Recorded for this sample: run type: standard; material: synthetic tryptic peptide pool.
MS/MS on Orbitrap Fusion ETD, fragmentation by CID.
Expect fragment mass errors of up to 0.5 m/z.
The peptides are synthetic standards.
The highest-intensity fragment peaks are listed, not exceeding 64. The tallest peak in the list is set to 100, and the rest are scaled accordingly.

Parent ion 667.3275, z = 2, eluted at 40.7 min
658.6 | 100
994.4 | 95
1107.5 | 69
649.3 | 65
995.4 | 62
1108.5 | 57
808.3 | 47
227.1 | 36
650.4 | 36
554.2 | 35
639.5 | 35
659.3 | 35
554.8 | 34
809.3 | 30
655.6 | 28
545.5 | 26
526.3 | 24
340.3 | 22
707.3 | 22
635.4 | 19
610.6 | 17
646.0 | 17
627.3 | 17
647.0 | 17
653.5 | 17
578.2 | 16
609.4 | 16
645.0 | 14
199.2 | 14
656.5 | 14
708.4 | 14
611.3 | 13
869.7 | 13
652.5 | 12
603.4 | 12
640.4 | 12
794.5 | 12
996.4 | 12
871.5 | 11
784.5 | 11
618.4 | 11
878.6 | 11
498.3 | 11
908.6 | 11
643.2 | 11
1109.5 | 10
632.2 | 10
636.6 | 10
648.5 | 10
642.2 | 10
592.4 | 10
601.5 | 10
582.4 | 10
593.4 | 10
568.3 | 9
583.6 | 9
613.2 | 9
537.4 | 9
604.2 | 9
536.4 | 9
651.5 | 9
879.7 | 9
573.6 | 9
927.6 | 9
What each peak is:
* 199.2 = a2
* 227.1 = b2
* 340.3 = b3
* 526.3 = b4
* 554.2 = y9^2
* 578.2 = y5
* 609.4 = b5-H2O
* 627.3 = b5
* 658.6 = prec-H2O^2
* 707.3 = y6
* 808.3 = y7
* 809.3 = y7+i
* 871.5 = b7
* 994.4 = y8
* 995.4 = y8+i
* 1107.5 = y9
* 1108.5 = y9+i
Top candidate: ILIWTEDGHSY (confident, 99%)
Modified residues: none | Elemental formula: C62H88N14O19 | Calculated mass: 1332.6350 Da | Error: +4.1 ppm | Share of listed intensity explained: 48% | Cleavages seen: 6 of 10 | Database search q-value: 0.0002 | Peptide ends: one end was not made by the enzyme | Order not fixed by the main ion series: G8-Y11